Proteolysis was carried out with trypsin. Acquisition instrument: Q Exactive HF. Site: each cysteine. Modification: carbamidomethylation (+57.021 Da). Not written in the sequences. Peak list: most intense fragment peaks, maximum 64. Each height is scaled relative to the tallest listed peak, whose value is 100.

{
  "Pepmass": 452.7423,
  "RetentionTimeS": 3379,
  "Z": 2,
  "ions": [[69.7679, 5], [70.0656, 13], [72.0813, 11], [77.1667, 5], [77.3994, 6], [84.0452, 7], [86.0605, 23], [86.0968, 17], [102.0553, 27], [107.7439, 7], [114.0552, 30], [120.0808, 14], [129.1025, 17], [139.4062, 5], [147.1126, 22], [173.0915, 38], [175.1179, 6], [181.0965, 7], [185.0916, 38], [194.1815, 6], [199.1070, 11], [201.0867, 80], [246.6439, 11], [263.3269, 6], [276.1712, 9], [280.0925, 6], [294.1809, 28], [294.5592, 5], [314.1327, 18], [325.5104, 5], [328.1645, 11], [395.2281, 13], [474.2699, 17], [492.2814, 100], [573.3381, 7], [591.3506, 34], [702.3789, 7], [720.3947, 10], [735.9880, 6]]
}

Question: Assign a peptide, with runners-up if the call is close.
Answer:
* [Acetyl]-AAEVPTFK | 0.99

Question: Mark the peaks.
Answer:
mz,ion
147.1126,y1
294.1809,y2
395.2281,y3
492.2814,y4
246.6439,y4 2+
591.3506,y5
720.3947,y6
114.0552,b1
185.0916,b2
314.1327,b3
129.1025,y1-H2O
276.1712,y2-H2O
474.2699,y4-H2O
573.3381,y5-H2O
702.3789,y6-H2O
86.0605,a1
173.0915,AE-CO internal
181.0965,PT-H2O internal
199.1070,PT internal
201.0867,AE internal
70.0656,immonium P
72.0813,immonium V
84.0452,immonium E-H2O
102.0553,immonium E
120.0808,immonium F

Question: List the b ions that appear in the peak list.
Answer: b1, b2 and b3.

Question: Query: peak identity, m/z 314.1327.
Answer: Peak m/z 314.1327 -> b3: the first 3 residues (AAE), charge 1+.